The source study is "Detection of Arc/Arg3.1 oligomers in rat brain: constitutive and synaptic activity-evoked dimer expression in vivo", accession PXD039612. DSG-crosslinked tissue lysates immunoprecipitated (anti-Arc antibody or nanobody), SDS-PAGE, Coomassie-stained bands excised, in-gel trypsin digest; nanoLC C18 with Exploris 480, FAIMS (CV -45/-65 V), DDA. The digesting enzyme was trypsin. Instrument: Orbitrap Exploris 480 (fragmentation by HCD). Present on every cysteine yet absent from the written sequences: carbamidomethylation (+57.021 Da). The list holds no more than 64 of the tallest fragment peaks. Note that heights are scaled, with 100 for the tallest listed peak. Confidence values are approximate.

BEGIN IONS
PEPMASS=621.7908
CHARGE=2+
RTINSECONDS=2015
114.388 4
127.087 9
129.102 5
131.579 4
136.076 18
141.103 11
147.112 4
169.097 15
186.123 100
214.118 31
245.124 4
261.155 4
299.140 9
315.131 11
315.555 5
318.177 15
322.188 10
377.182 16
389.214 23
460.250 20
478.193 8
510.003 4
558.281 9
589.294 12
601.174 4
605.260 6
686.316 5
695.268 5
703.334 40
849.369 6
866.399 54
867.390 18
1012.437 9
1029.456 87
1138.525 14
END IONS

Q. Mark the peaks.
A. 147.112 (y1+), 261.155 (y2+), 318.177 (y3+), 389.214 (y4+), 460.250 (y5+), 589.294 (y6+), 703.334 (y7+), 866.399 (y8+), 1029.456 (y9+), 214.118 (b2+), 377.182 (b3+), 129.102 (y1-H2O+), 686.316 (y7-NH3+), 849.369 (y8-NH3+), 1012.437 (y9-NH3+), 186.123 (a2+), 315.131 (int NEA), 478.193 (int YNEA), 136.076 (Imm-Y)

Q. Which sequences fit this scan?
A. NVYYNEAAGNK
Estimated confidence: 0.99